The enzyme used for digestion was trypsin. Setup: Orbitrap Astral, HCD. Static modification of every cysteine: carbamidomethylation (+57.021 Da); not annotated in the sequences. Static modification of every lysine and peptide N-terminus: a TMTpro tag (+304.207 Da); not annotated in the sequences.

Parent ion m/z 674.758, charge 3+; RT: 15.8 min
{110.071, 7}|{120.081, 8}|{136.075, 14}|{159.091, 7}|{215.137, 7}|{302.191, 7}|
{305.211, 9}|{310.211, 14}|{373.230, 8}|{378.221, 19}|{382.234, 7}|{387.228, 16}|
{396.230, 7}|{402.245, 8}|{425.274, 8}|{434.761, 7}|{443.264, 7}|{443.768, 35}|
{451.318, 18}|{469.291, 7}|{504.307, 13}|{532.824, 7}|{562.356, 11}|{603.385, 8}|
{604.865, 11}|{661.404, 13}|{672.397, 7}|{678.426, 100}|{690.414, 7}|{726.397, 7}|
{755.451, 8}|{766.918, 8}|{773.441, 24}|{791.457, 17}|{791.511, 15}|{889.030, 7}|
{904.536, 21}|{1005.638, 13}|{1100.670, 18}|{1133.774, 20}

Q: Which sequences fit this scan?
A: AQVSTLLTLLPPPVLR (firm, 99%)

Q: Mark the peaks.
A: y6 678.426 | b5-H2O 773.441 | b6 904.536 | b8-H2O 1100.670 | b5 791.457 | y7 791.511 | PVL internal 310.211 | y6-NH3 661.404 | b2 504.307 | y9 1005.638 | tag ion 305.211 | TLLP internal 425.274 | b3 603.385 | TL internal 215.137 | b4 690.414 | b4-H2O 672.397

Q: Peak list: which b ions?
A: b2, b3, b4, b5 and b6.

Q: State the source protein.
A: Trafficking protein particle complex subunit 14 (TRAPPC14, Q8WVR3), residues 211 to 226.

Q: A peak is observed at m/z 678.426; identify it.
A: At m/z 678.426 the ion is y6, which denotes the last 6 residues (PPPVLR), charge 1+.

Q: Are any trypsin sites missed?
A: Zero missed sites.